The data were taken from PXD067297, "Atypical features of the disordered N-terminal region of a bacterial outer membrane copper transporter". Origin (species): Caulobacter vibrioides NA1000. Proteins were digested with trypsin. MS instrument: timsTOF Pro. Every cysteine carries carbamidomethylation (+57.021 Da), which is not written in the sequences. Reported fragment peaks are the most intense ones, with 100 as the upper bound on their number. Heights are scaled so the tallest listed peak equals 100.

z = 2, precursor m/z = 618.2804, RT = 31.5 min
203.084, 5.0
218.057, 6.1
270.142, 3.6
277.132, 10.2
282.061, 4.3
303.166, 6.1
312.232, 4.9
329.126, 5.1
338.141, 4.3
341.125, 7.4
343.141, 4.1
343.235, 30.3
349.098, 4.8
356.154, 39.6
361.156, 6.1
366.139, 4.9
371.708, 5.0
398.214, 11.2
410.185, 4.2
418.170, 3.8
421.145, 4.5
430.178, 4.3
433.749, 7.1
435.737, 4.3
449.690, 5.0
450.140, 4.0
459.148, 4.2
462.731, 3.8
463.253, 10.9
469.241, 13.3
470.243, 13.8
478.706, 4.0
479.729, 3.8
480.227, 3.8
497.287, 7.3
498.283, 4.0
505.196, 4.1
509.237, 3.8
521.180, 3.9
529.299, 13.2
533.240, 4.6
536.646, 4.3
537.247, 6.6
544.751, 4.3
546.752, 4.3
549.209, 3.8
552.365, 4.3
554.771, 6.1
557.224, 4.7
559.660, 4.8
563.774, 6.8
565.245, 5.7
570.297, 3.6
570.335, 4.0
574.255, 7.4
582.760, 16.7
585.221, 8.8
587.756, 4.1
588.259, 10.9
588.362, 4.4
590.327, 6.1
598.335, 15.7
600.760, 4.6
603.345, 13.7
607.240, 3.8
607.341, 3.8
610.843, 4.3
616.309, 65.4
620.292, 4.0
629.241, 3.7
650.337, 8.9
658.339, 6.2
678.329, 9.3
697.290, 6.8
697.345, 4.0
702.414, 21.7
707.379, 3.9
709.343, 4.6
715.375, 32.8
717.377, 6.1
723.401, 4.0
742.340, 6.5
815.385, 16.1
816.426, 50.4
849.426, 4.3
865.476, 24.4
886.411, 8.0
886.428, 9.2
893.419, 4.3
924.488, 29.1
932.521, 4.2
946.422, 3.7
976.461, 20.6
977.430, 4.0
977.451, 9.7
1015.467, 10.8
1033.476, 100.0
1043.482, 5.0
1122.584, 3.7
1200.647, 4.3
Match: AMGCTVFIHAE
Match confidence: 0.99
Molecular formula: C53H82N14O16S2
Monoisotopic mass: 1234.5475 Da
Explained intensity: 41%
Source protein: Myo-inositol catabolism protein IolE (iolE, A0A0H3C7Q5)
Taxon: Caulobacter vibrioides
Precursor neutral mass: 1234.546 Da
Identified fragments: 1033.476 y9 | 616.309 y5 | 816.426 y7 | 356.154 y3 | 715.375 y6 | 976.461 y8 | 582.760 y10++ | 469.241 y4 | 1015.467 y9-H2O | 497.287 internal-VFIH | 361.156 internal-CTV | 203.084 b2 | 349.098 internal-MGC | 338.141 y3-H2O | 544.751 b10++ | 343.141 internal-CTV-H2O | 521.180 b5 | 479.729 y8-H2O++ | 480.227 y8-H2O++ 13C | 509.237 b9++